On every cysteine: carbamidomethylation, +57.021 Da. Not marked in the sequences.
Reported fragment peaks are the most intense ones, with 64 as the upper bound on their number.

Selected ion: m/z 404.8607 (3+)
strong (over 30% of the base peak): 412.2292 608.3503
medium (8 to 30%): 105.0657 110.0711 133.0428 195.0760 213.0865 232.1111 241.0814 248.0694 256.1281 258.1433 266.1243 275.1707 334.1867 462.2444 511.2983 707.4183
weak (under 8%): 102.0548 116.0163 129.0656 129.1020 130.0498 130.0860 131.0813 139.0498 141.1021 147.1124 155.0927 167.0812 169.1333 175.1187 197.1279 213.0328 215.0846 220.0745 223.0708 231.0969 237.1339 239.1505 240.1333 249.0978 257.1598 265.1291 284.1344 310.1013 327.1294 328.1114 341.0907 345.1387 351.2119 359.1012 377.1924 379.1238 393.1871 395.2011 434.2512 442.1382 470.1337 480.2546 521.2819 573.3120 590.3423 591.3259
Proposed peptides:
* EESCVPVHQK [0.99]
Precursor error: -0.2 ppm; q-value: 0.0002; Stretches of unproven order: E1-C4
What each peak is:
  608.35 y5
  412.23 y3
  248.07 int SC
  266.12 int HQ
  707.42 y6
  241.08 b2-H2O
  334.19 int PVH
  110.07 immonium H
  462.24 int PVHQ
  511.30 y4
  133.04 immonium C(cam)
  258.14 y2-NH3
  275.17 y2
  231.10 a2
  102.05 a1
  591.33 y5-NH3
  169.13 int VP-CO
  220.07 int SC-CO
  257.16 y2-H2O
  129.10 y1-H2O
  328.11 b3-H2O
  237.13 int VH
  147.11 y1
  395.20 y3-NH3
  130.09 y1-NH3
  197.13 int VP

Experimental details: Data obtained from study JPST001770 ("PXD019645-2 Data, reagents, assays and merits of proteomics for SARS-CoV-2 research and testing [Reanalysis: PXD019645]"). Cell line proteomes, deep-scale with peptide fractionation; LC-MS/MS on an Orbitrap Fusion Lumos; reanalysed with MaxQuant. Proteins were subjected to digestion with trypsin. The mass spectrometer was Orbitrap Fusion Lumos.